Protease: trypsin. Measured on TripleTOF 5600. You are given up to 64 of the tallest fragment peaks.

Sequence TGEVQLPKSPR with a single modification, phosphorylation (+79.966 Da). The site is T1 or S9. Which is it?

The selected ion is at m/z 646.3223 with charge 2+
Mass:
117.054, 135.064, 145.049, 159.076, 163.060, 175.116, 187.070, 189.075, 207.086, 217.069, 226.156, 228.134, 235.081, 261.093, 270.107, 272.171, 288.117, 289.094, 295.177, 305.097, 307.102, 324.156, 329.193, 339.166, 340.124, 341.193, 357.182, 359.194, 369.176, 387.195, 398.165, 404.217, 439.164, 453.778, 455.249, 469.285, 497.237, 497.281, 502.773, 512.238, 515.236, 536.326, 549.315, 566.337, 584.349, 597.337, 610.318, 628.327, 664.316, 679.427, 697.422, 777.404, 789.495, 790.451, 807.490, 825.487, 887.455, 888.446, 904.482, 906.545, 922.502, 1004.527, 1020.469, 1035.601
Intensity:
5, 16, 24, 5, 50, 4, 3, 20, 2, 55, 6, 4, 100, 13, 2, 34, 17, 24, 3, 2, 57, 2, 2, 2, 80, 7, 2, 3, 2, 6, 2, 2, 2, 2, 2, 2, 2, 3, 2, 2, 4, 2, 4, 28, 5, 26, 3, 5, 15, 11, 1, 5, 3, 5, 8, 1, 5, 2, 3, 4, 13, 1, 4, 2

It is on S9, making the peptide TGEVQLPKS[Phospho]PR. Evidence: b3 at 288.117, b4 at 387.195 and y5 at 664.316. Fits S9. Does not fit T1.

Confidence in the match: firm
Peak annotations: 159.076 b2; 175.116 y1; 270.107 b3-H2O; 272.171 y2; 288.117 b3; 341.193 y3-H3PO4; 359.194 a4; 369.176 b4-H2O; 387.195 b4; 439.164 y3; 453.778 y8-H3PO4 2+; 469.285 y4-H3PO4; 497.237 b5-H2O; 502.773 y8 2+; 515.236 b5; 566.337 y5-H3PO4; 597.337 parent-H3PO4 2+; 610.318 b6-H2O; 628.327 b6; 664.316 y5; 679.427 y6-H3PO4; 777.404 y6; 807.490 y7-H3PO4; 887.455 y7-H2O; 888.446 y7-NH3; 906.545 y8-H3PO4; 922.502 b9-H3PO4; 1004.527 y8; 1020.469 b9; 1035.601 y9-H3PO4